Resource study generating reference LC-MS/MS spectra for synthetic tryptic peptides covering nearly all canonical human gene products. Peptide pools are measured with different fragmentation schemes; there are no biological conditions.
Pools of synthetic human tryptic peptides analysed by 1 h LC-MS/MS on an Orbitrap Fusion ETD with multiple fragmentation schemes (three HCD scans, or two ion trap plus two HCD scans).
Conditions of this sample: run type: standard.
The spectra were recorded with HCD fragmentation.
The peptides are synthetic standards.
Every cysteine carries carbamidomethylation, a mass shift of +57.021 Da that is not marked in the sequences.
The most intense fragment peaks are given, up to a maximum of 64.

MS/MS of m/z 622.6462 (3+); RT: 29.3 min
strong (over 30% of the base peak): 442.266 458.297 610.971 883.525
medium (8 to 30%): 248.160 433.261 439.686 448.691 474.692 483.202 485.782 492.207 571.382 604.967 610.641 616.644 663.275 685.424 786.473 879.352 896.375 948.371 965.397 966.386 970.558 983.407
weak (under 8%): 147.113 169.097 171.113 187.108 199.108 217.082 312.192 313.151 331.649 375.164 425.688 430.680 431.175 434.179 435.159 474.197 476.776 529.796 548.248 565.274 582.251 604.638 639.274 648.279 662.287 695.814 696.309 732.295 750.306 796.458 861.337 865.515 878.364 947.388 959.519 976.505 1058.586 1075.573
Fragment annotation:
| m/z | ion |
|---|---|
| 147.11 | y1 |
| 248.16 | y2 |
| 458.30 | y4 |
| 571.38 | y5 |
| 685.42 | y6 |
| 786.47 | y7 |
| 883.53 | y8 |
| 442.27 | y8^2 |
| 970.56 | y9 |
| 485.78 | y9^2 |
| 565.27 | b5 |
| 896.38 | b8 |
| 448.69 | b8^2 |
| 983.41 | b9 |
| 492.21 | b9^2 |
| 648.28 | b12^2 |
| 865.52 | y8-H2O |
| 433.26 | y8-H2O^2 |
| 476.78 | y9-H2O^2 |
| 434.18 | b4-H2O |
| 435.16 | b4-NH3 |
| 548.25 | b5-NH3 |
| 662.29 | b6-H2O |
| 663.28 | b6-NH3 |
| 331.65 | b6-H2O^2 |
| 750.31 | b7-NH3 |
| 375.16 | b7-H2O^2 |
| 878.36 | b8-H2O |
| 879.35 | b8-NH3 |
| 439.69 | b8-H2O^2 |
| 965.40 | b9-H2O |
| 966.39 | b9-NH3 |
| 483.20 | b9-H2O^2 |
| 582.25 | b11-H2O^2 |
| 639.27 | b12-H2O^2 |
| 695.81 | b13-H2O^2 |
| 696.31 | b13-NH3^2 |
| 616.64 | prec-H2O^3 |
| 171.11 | internal-PT-CO |
| 199.11 | internal-PT |
| 217.08 | internal-SE |
| 312.19 | internal-PLT |
| 313.15 | internal-PTN |
Best match: QEGHLDSESPTNIPLTK
Posterior probability: 99%
Lower-ranked matches: -
Modifications: none
Molecular formula: C79H128N22O30
Calculated monoisotopic mass: 1864.9167 Da
Mass error: +0.1 ppm
Cleavages seen: 9 of 16
Observed mass: 1864.917 Da